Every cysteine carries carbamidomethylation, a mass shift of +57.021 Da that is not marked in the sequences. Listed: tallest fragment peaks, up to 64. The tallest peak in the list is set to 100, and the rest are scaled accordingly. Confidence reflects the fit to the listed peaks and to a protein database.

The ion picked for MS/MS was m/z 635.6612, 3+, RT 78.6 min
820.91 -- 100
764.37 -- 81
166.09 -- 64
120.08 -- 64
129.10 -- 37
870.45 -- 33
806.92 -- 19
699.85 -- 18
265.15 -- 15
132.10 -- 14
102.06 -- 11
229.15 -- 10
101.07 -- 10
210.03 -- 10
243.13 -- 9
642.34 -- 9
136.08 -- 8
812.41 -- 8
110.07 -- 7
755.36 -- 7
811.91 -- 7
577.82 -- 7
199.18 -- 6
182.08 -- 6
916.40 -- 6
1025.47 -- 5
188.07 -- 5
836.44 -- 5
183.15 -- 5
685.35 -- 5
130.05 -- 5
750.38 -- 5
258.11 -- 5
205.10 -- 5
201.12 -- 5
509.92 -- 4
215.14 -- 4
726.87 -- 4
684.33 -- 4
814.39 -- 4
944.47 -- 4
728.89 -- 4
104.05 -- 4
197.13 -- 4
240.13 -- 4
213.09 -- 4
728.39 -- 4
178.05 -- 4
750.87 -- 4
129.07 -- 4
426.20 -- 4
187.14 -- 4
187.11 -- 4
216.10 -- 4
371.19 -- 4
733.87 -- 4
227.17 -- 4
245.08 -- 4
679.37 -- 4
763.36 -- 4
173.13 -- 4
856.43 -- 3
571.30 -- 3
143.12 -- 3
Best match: STGGKRKDNPIEDELVF 90%
Formula: C82H133N23O29; Theoretical neutral mass: 1903.9640 Da; Backbone bonds with an ion: 6 of 16; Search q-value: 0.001; Species: Homo sapiens; Order not shown by the fragments: S1-I11
Peaks accounted for:
820.91 -- 100 (b15++)
764.37 -- 81 (b14++)
166.09 -- 64 (y1)
120.08 -- 64 (imm F)
129.10 -- 37 (?)
870.45 -- 33 (b16++)
806.92 -- 19 (?)
699.85 -- 18 (b13++)
265.15 -- 15 (y2)
132.10 -- 14 (?)
102.06 -- 11 (imm E)
229.15 -- 10 (?)
101.07 -- 10 (?)
210.03 -- 10 (?)
243.13 -- 9 (int(IE))
642.34 -- 9 (b12++)
136.08 -- 8 (?)
812.41 -- 8 (b15-H2O++ 13C)
110.07 -- 7 (?)
755.36 -- 7 (b14-H2O++)
811.91 -- 7 (b15-H2O++)
577.82 -- 7 (b11++)
199.18 -- 6 (?)
182.08 -- 6 (?)
916.40 -- 6 (?)
1025.47 -- 5 (?)
188.07 -- 5 (?)
836.44 -- 5 (?)
183.15 -- 5 (?)
685.35 -- 5 (?)
130.05 -- 5 (?)
750.38 -- 5 (?)
258.11 -- 5 (?)
205.10 -- 5 (?)
201.12 -- 5 (?)
509.92 -- 4 (?)
215.14 -- 4 (int(IE-CO))
726.87 -- 4 (?)
684.33 -- 4 (?)
814.39 -- 4 (?)
944.47 -- 4 (?)
728.89 -- 4 (?)
104.05 -- 4 (?)
197.13 -- 4 (?)
240.13 -- 4 (?)
213.09 -- 4 (?)
728.39 -- 4 (?)
178.05 -- 4 (?)
750.87 -- 4 (?)
129.07 -- 4 (?)
426.20 -- 4 (?)
187.14 -- 4 (?)
187.11 -- 4 (?)
216.10 -- 4 (int(TGG))
371.19 -- 4 (?)
733.87 -- 4 (?)
227.17 -- 4 (?)
245.08 -- 4 (int(ED))
679.37 -- 4 (?)
763.36 -- 4 (?)
173.13 -- 4 (?)
856.43 -- 3 (?)
571.30 -- 3 (?)
143.12 -- 3 (?)

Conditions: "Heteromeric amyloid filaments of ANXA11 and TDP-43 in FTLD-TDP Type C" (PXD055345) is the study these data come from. The sample material stems from Homo sapiens. Recorded for this sample: material: prefrontal cortex, sarkosyl-insoluble filament extract; clinical group: FTLD-TDP type C; extract: sarkosyl-insoluble, chymotrypsin digest; fraction: 1. Digestion enzyme: chymotrypsin. The peptide ions were fragmented by HCD; the mass spectrometer was Q Exactive Plus.